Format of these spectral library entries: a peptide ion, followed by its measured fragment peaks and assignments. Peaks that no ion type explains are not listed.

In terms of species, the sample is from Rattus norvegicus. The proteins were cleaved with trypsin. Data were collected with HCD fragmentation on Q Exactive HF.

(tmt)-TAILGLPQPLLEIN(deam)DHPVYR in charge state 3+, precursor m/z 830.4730
110.0718 14 Imm-H
136.0761 14 Imm-Y
175.1195 19 y1
230.1712 46 tag ion
453.2752 10 internal-PLLE
515.3387 16 b3
534.3074 20 y4
628.4275 15 b4
671.3639 41 y5
685.4481 69 b5
733.8912 16 y12 2+
770.5405 16 a6
798.5333 100 b6
901.4188 18 y7
1014.5059 15 y8
1023.6464 29 b8
1256.6259 17 y10
1466.7704 27 y12
Assignment confidence: 98%

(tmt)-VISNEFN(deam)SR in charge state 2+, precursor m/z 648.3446
112.0870 11 Imm-R-NH3
120.0808 12 Imm-F
158.0926 16 y1-NH3
175.1192 75 y1
230.1704 100 tag ion
262.1511 89 y2
329.2379 17 b1
442.3250 13 b2
639.3409 15 prec-H2O 2+
772.4362 11 b5
967.4464 11 y8
1034.5380 36 b7
Assignment confidence: 99%

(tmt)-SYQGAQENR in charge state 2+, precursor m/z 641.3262
101.0712 22 Imm-Q
112.0874 30 Imm-R-NH3
136.0758 33 Imm-Y
158.0924 22 y1-NH3
175.1191 100 y1
230.1708 98 tag ion
272.1379 16 y2-NH3
289.1615 77 y2
317.2026 25 b1
480.2688 25 b2
608.3253 31 b3
674.3220 21 y6
736.3841 27 b5
864.4503 22 b6
993.4854 39 b7
Assignment confidence: 99%

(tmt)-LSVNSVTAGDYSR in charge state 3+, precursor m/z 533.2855
136.0760 37 Imm-Y
158.0929 7 y1-NH3
175.1194 30 y1
230.1706 56 tag ion
343.2552 15 b1
425.2153 45 y3
430.2881 29 b2
529.3568 39 b3
540.2462 7 y4
597.2634 61 y5
643.3987 63 b4
668.3011 40 y6
702.4390 13 a5
712.4228 47 b5-H2O
730.4305 64 b5
769.3483 100 y7
829.5050 7 b6
Assignment confidence: 99%